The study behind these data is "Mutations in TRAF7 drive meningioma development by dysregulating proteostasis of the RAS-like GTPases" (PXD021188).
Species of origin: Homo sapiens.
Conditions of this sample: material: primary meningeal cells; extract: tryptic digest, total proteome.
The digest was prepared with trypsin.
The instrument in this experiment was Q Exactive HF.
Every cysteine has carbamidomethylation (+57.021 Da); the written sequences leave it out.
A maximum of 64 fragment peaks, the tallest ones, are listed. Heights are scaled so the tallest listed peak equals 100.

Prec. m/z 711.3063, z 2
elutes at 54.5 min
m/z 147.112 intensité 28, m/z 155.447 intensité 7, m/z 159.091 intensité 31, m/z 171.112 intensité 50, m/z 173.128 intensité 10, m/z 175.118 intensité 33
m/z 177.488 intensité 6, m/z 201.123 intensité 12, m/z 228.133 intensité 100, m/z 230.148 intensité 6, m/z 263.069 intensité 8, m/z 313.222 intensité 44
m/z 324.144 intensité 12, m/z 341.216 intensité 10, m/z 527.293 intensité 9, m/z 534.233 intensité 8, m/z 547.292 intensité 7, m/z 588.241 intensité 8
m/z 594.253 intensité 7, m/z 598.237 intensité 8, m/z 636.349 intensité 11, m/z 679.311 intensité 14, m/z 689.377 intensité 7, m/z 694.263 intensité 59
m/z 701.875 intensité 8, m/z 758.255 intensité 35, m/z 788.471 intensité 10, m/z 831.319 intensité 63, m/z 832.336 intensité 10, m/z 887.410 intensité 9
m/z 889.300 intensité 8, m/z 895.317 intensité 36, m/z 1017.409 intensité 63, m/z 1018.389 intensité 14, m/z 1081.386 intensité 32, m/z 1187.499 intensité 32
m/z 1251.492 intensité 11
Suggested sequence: AVGIWHCGSCM[Oxidation]K (99%)
Molecular formula: C59H92N18O17S3 | Theoretical neutral mass: 1420.6050 Da | Error: -4.9 ppm | Backbone bonds with an ion: 7 of 11 | Order taken from the database: A1-V2, G8-M11
Peaks accounted for:
228.133: b3
831.319: y7-CH4SO
694.263: y6-CH4SO
171.112: b2
313.222: a4
895.317: y7
758.255: y6
1081.386: y8
1187.499: y10-CH4SO
159.091: W immonium
147.112: y1
679.311: prec-CH4SO^2+
324.144: int(WH)
1251.492: y10
341.216: b4
527.293: b5
534.233: y5-CH4SO
598.237: y5
230.148: y2-CH4SO